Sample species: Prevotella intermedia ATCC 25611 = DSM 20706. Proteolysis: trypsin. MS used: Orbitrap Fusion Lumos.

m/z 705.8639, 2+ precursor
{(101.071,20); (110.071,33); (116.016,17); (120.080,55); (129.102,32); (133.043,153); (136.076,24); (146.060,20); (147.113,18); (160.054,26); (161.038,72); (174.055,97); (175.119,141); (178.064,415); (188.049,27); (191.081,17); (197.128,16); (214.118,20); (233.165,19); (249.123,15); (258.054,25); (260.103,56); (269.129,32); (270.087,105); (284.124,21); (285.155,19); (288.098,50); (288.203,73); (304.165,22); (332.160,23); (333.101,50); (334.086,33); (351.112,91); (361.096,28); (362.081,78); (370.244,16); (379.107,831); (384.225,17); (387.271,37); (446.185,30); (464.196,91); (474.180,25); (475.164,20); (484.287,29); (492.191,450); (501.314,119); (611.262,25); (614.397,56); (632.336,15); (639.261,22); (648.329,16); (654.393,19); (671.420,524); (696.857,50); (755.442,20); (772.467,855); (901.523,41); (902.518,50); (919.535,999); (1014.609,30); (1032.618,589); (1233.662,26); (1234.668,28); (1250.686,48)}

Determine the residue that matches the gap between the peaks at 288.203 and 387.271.
gap=99.068; residue=valine (V); residue mass=99.068

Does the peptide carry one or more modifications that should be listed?
Yes, the peptide bears carbamidomethylation on C1 and dioxidation on W2.

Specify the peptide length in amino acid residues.
11 amino acid residues.

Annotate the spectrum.
120.080 imm. F; 133.043 a1; 175.119 y1; 214.118 int. NV; 249.123 int. FT; 285.155 int. GLN; 288.203 y2; 304.165 int. W(+31.99)L-28; 332.160 int. W(+31.99)L; 351.112 a2; 361.096 b2-18; 370.244 y3-17; 379.107 b2; 384.225 int. GLNV; 387.271 y3; 464.196 a3; 474.180 b3-18; 484.287 y4-17; 492.191 b3; 501.314 y4; 611.262 a4; 614.397 y5; 639.261 b4; 654.393 y6-17; 671.420 y6; 696.857 parent-18(2+); 755.442 y7-17; 772.467 y7; 901.523 y8-18; 919.535 y8; 1014.609 y9-18; 1032.618 y9; 1233.662 y10-17; 1234.668 y10-17 M+1; 1250.686 y10

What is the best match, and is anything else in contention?
#1 C(+57.02)W(+31.99)LFTGLNVLR | 0.90

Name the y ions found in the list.
y1, y2, y3, y4, y5, y6, y7, y8, y9 and y10.

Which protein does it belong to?
Aminopeptidase (CTM59_12260, A0A0H5B800), residues 91 to 101 (shared; other genes: 6).